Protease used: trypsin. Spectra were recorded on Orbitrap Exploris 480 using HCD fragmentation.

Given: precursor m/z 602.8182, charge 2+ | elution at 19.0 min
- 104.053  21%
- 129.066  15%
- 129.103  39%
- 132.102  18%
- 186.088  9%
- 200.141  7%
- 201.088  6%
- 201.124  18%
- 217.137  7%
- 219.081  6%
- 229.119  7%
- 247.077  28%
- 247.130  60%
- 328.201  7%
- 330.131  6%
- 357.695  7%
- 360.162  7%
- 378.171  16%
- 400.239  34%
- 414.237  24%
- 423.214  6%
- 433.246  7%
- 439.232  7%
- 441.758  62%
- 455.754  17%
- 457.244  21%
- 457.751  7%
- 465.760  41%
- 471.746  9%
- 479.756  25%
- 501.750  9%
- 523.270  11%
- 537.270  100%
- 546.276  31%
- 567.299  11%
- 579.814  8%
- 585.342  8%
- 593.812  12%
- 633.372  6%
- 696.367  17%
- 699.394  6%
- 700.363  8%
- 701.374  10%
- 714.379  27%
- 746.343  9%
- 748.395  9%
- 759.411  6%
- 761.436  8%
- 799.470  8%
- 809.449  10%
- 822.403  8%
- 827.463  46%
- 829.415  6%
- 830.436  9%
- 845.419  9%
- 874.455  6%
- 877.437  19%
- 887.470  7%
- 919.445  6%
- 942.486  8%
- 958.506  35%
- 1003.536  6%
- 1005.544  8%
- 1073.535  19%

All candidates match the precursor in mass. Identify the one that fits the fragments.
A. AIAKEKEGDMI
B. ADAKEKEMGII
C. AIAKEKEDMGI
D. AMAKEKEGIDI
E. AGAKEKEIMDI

Answer: E

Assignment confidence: 99%
Peaks accounted for:
mz,ion
132.102,y1
247.130,y2
378.171,y3
748.395,y6
877.437,y7
567.299,y10++
129.066,b2
328.201,b4
457.244,b5
585.342,b6
714.379,b7
357.695,b7++
827.463,b8
414.237,b8++
958.506,b9
479.756,b9++
1073.535,b10
537.270,b10++
229.119,y2-H2O
360.162,y3-H2O
439.232,b5-H2O
696.367,b7-H2O
809.449,b8-H2O
799.470,a8
593.812,precursor-H2O++
200.141,AK internal
219.081,MD-CO internal
247.077,MD internal
104.053,M immonium